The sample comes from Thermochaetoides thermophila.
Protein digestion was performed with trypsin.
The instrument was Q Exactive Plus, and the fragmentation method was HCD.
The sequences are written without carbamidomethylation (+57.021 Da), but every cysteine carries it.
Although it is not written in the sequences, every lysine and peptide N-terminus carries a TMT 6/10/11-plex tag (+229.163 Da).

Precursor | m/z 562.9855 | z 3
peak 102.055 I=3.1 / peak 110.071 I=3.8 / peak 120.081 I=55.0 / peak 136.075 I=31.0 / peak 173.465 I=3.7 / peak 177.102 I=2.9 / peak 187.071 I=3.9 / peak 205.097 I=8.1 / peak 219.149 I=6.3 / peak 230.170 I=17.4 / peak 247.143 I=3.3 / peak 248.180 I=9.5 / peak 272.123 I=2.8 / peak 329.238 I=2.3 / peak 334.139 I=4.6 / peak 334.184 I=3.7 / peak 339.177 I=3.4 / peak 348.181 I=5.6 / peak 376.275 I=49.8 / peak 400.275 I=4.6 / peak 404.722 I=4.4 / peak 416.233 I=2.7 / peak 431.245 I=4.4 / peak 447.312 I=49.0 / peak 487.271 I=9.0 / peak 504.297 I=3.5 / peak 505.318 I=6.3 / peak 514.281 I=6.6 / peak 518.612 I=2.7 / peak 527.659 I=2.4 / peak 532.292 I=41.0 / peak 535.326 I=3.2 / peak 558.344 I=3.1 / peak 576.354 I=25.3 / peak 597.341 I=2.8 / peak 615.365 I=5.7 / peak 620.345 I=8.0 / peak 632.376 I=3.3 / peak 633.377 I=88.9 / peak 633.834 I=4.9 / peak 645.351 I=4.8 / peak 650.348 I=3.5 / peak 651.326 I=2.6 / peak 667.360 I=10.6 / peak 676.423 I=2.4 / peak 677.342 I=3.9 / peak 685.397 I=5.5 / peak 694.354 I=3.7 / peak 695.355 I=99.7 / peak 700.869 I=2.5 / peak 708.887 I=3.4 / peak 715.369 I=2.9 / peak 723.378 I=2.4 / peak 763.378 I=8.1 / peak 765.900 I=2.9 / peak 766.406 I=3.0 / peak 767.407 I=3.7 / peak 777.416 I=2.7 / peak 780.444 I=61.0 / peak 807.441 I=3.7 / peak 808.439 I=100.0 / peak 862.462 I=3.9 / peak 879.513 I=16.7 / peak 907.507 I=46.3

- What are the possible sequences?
  SNTYIVFGEAK
P(correct): 0.99

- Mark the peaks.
  102.055 (E immonium); 120.081 (F immonium); 136.075 (Y immonium); 177.102 (internal-FG-CO); 187.071 (internal-GE); 205.097 (internal-FG); 219.149 (internal-VF-CO); 230.170 (intact tag); 247.143 (internal-VF); 334.139 (internal-FGE); 376.275 (y1); 431.245 (b2); 447.312 (y2); 504.297 (a3); 514.281 (b3-H2O); 532.292 (b3); 558.344 (y3-H2O); 576.354 (y3); 615.365 (y4-H2O); 620.345 (y9-NH3++); 633.377 (y4); 667.360 (a4); 677.342 (b4-H2O); 695.355 (b4); 780.444 (y5); 808.439 (b5); 879.513 (y6); 907.507 (b6)

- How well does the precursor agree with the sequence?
  The expected m/z is 562.9871, making the error -2.8 ppm.

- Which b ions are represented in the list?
  b2, b3, b4, b5 and b6.

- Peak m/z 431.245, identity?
  m/z 431.245 is assigned as b2, that is, the first 2 residues (SN), charge 1+.